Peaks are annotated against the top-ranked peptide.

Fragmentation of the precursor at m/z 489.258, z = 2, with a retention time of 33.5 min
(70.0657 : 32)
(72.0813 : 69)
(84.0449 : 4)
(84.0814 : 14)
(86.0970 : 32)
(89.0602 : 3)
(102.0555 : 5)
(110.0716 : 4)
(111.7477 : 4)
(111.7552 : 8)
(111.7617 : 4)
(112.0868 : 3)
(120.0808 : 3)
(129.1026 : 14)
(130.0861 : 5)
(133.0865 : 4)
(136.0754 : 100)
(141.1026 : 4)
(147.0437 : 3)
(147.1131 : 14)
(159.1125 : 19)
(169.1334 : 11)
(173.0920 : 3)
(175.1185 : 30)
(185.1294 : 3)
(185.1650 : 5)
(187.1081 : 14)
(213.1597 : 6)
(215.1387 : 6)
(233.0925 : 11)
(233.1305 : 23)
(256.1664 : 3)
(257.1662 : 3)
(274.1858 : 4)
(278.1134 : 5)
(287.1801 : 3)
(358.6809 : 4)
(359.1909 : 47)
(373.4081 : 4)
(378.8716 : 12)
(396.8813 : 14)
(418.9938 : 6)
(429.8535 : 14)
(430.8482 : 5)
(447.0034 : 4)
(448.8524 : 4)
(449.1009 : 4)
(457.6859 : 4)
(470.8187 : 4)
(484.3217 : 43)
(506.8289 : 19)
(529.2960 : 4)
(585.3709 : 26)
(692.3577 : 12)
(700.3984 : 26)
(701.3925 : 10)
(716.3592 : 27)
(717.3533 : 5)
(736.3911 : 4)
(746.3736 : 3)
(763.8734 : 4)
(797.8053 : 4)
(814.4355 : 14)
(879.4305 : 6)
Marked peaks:
175.1185 → y1
274.1858 → y2
484.3217 → y4
585.3709 → y5
700.3984 → y6
814.4355 → y7
278.1134 → b2
185.1650 → int(IV-CO)
213.1597 → int(IV)
70.0657 → Imm-P
72.0813 → Imm-V
86.0970 → Imm-L/I
112.0868 → Imm-R-NH3
136.0754 → Imm-Y
Peptide matches:
  YNDTPIVR: very strong
Mods: none
Chemical formula: C43H68N12O14
Monoisotopic mass: 976.4978 Da
Share of listed intensity explained: 49%
Cleavages seen: 6 of 7
Neutral mass: 976.501 Da

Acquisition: In terms of species, the sample is from Mus musculus. The sample: medium: heavy lysine (13C6-lysine) diet. Protease: trypsin. Measured on Q Exactive (HCD).